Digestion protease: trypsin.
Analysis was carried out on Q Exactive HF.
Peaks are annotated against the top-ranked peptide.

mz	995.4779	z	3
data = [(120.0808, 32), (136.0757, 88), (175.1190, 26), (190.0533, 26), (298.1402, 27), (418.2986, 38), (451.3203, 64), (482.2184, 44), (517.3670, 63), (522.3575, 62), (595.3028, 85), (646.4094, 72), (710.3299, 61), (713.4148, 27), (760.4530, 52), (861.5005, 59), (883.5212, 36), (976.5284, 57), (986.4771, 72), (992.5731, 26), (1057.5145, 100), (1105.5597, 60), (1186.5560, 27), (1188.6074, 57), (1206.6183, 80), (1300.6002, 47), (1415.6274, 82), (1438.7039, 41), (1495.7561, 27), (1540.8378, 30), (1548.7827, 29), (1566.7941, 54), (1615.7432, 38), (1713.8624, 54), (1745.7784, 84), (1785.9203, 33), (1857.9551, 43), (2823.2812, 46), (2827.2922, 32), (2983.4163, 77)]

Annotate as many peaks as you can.
175.1190 (y(1) +R), 482.2184 (y(3) +C[+57.0215]F), 595.3028 (y(4) +I), 710.3299 (y(5) +D), 986.4771 (y(7) +LY), 1057.5145 (y(8) +A), 1186.5560 (y(9) +E), 1300.6002 (y(10) +N), 1415.6274 (y(11) +D), 1615.7432 (y(13) +SI), 418.2986 (b(1) +[+304.2071]-L), 517.3670 (b(2) +V), 646.4094 (b(3) +E), 760.4530 (b(4) +N), 861.5005 (b(5) +T), 976.5284 (b(6) +D), 1206.6183 (b(8) +ET), 1188.6074 (b(8)-18), 1438.7039 (b(10)-18), 120.0808 (imm(F)), 136.0757 (imm(Y))

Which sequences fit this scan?
[+304.2071]-LVENTDETYSIDNEALYDIC[+57.0215]FR
How sure: very strong, 99%

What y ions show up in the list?
y1, y3, y4, y5, y7, y8, y9, y10, y11 and y13.

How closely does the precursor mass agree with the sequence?
Expected m/z 995.4767; deviation +1.2 ppm.